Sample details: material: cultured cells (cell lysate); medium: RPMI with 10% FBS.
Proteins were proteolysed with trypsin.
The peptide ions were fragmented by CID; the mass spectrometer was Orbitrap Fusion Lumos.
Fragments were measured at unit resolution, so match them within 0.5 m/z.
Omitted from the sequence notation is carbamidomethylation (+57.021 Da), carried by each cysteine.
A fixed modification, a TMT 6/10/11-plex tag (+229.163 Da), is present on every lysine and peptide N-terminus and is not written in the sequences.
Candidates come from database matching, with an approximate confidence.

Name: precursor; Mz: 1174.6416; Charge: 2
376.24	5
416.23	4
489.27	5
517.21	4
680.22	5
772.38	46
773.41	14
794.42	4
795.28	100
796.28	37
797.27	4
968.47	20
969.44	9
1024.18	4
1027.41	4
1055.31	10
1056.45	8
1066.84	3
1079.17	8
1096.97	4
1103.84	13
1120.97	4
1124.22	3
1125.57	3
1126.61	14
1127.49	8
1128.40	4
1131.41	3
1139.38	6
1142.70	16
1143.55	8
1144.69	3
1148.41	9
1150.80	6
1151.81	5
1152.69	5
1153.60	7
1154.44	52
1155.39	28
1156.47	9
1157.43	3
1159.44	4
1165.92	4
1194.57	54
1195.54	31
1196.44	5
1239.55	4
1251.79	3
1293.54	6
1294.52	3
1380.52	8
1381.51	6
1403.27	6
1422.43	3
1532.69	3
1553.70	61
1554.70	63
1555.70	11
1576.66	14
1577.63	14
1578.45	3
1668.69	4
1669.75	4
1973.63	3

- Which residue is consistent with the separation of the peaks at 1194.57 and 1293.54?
  Gap: 98.97 | Match: valine (V) | Residue mass: 99.07

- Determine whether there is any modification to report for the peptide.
  Negative.

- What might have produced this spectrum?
  WTYDPYVPEPVPWLK
Assignment confidence: near certain, 99%

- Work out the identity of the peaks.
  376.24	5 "y_1"
416.23	4 "b_1"
489.27	5 "?"
517.21	4 "b_2"
680.22	5 "b_3"
772.38	46 "y_4"
773.41	14 "y_4 iso1"
794.42	4 "?"
795.28	100 "b_4"
796.28	37 "b_4 iso1"
797.27	4 "?"
968.47	20 "y_6"
969.44	9 "y_6 iso1"
1024.18	4 "?"
1027.41	4 "a_6"
1055.31	10 "b_6"
1056.45	8 "b_6 iso1"
1066.84	3 "?"
1079.17	8 "?"
1096.97	4 "?"
1103.84	13 "?"
1120.97	4 "?"
1124.22	3 "?"
1125.57	3 "?"
1126.61	14 "?"
1127.49	8 "?"
1128.40	4 "?"
1131.41	3 "?"
1139.38	6 "?"
1142.70	16 "?"
1143.55	8 "?"
1144.69	3 "?"
1148.41	9 "?"
1150.80	6 "?"
1151.81	5 "?"
1152.69	5 "?"
1153.60	7 "?"
1154.44	52 "b_7"
1155.39	28 "b_7 iso1"
1156.47	9 "?"
1157.43	3 "?"
1159.44	4 "?"
1165.92	4 "?"
1194.57	54 "y_8"
1195.54	31 "y_8 iso1"
1196.44	5 "?"
1239.55	4 "?"
1251.79	3 "?"
1293.54	6 "y_9"
1294.52	3 "y_9 iso1"
1380.52	8 "b_9"
1381.51	6 "b_9 iso1"
1403.27	6 "?"
1422.43	3 "?"
1532.69	3 "?"
1553.70	61 "y_11"
1554.70	63 "y_11 iso1"
1555.70	11 "?"
1576.66	14 "b_11"
1577.63	14 "b_11 iso1"
1578.45	3 "?"
1668.69	4 "y_12"
1669.75	4 "y_12 iso1"
1973.63	3 "?"

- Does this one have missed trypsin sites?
  Count: 0.

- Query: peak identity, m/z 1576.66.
  It is b_11 at m/z 1576.66: the first 11 residues (WTYDPYVPEPV), charge 1+.